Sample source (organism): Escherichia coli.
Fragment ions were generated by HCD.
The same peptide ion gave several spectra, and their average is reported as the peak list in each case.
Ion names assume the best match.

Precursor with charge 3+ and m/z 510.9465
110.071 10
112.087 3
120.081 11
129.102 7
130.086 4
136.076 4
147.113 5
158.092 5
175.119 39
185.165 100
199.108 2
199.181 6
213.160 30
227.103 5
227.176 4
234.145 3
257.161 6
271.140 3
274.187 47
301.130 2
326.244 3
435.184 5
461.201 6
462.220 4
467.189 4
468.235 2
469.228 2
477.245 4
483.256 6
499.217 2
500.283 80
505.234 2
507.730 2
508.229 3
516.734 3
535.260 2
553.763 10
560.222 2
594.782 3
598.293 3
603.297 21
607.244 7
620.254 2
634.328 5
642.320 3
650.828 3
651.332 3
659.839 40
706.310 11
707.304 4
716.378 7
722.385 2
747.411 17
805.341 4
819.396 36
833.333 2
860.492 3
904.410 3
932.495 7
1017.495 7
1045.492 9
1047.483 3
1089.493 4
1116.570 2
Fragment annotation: [(175.119, "y1 +R"), (274.187, "y2 +V"), (500.283, "y4 +PE"), (468.235, "y8++"), (553.763, "y10++ +GN"), (603.297, "y11++ +V"), (659.839, "y12++ +L"), (716.378, "y13++ +I"), (213.160, "b2 +VI"), (326.244, "b3 +L"), (158.092, "y1-NH3"), (257.161, "y2-NH3"), (483.256, "y4-NH3"), (805.341, "y7-NH3"), (516.734, "y9-NH3++"), (1089.493, "y10-NH3"), (594.782, "y11-NH3++"), (650.828, "y12-H2O++"), (651.332, "y12-NH3++"), (185.165, "a2"), (199.108, "internal-PE-CO"), (199.181, "internal-IL-CO"), (227.103, "internal-PE"), (227.176, "internal-IL"), (271.140, "internal-VGN"), (112.087, "immonium R-NH3")]
Peptide candidates:
1. VILVGNLGQDPEVR, carrying a sodium ion in place of a proton (+21.982 Da) at an undetermined site (almost certain, 99%)